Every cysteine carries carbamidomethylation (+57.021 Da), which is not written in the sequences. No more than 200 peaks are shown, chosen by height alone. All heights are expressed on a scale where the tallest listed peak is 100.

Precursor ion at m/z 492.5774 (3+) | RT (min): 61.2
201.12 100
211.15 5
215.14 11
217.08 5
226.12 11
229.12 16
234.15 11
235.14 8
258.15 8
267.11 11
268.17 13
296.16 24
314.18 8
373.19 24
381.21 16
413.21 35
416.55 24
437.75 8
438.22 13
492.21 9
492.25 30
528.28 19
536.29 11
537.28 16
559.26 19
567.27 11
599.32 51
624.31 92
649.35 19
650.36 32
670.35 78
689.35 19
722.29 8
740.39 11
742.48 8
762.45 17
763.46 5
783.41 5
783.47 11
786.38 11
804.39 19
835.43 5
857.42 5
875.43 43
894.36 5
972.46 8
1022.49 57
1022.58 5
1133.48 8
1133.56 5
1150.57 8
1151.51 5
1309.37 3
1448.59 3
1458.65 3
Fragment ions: 413.21 [y3]; 689.35 [y5]; 804.39 [y6]; 875.43 [y7]; 438.22 [y7²⁺]; 1022.49 [y8]; 1150.57 [y9]; 624.31 [y10²⁺]; 229.12 [b2]; 258.15 [y2-H2O]; 786.38 [y6-H2O]; 857.42 [y7-H2O]; 567.27 [y9-NH3²⁺]; 201.12 [a2]; 211.15 [LP internal]; 226.12 [PQ internal]; 267.11 [HE internal]; 373.19 [PQF internal]
Rank 1: DLPQFADYLHEK
How sure: 99%
Modifications: none; Calculated monoisotopic mass: 1474.7092 Da; Precursor mass error: +0.8 ppm; Share of listed intensity explained: 48%; Bonds covered: 7 of 11; Precursor neutral mass: 1474.710 Da; Residues the ladder does not order: D1-L2, Y8-L9, H10-K12

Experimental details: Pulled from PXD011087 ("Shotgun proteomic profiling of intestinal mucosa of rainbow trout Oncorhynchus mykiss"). The biological source of the sample is Oncorhynchus mykiss. Experimental condition: material: posterior intestinal mucosa; treatment: Yersinia ruckeri biotype 1 (CSF007-82) bath exposure; time: 3 days post exposure; extract: FASP tryptic digest. The digestion used trypsin. The measurements were made on TripleTOF 5600.